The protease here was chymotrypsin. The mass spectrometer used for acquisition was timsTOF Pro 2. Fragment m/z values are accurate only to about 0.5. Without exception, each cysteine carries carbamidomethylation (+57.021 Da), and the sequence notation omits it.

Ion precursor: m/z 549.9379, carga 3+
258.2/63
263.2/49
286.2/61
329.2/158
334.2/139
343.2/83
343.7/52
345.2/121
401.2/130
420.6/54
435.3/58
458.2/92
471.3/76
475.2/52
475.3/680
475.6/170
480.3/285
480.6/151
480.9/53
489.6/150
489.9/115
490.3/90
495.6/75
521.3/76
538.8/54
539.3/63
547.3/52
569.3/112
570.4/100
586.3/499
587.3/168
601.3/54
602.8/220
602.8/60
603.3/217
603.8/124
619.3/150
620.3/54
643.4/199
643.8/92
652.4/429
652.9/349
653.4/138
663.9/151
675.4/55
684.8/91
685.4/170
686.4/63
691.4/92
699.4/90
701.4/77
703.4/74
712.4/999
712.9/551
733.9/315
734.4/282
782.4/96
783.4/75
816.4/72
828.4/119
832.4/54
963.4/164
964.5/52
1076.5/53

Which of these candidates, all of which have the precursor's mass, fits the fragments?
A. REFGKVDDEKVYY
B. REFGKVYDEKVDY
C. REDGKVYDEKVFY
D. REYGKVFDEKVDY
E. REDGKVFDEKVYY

Option E.

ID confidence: 99%
Peak assignments: 258.2: a(2), 286.2: b(2), 334.2: b(6)-H2O++, 343.2: b(6)++, 345.2: y(2), 401.2: b(3), 458.2: b(4), 489.9: b(12)+++, 538.8: b(9)++, 569.3: b(5)-NH3, 586.3: b(5), 587.3: b(5) isotope, 602.8: b(10)++, 643.4: b(11)-H2O++, 652.4: b(11)++, 685.4: b(6), 686.4: b(6) isotope, 701.4: y(5), 733.9: b(12)++, 816.4: y(6), 832.4: b(7), 963.4: y(7), 964.5: y(7) isotope, 1076.5: b(9)